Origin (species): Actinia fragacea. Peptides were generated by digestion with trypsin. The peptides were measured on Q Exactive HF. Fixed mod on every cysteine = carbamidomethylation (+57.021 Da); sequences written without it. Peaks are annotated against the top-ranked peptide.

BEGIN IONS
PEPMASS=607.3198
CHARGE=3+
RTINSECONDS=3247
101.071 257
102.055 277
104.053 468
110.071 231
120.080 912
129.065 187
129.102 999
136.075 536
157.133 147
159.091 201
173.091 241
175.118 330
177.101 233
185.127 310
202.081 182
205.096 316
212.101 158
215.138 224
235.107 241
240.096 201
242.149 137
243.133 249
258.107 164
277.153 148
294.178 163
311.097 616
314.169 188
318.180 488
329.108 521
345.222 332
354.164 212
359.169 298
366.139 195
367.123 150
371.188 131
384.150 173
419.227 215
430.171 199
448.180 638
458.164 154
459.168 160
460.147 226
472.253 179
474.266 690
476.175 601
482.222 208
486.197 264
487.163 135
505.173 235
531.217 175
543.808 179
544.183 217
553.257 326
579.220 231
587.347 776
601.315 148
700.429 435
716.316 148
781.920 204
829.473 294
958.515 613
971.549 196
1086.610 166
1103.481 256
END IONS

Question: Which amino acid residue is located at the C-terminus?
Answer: Arginine (R)

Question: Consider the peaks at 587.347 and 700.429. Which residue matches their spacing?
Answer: The spacing of 113.082 matches leucine or isoleucine (L/I), whose residue mass is 113.084.

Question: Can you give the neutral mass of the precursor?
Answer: 1818.938 Da, obtained as 3 × (m/z − 1.00728).

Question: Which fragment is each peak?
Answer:
y1 +R 175.118
y3 +AV 345.222
y4 +E 474.266
y5 +I 587.347
y5++ 294.178
y6 +I 700.429
y7 +E 829.473
y8 +E 958.515
y9 +K 1086.610
y9++ 543.808
y13++ 781.920
b2 +QE 258.107
b3 +L 371.188
b2-H2O 240.096
b3-NH3 354.164
b4-H2O 482.222
b5-H2O 553.257
b6-H2O 716.316
b9-NH3 1103.481
a1 101.071
precursor-H2O+++ 601.315
internal-LEA 314.169
Imm-E 102.055
Imm-Y 136.075

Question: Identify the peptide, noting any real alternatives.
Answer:
  QELEAYKEEIIEAVR 99%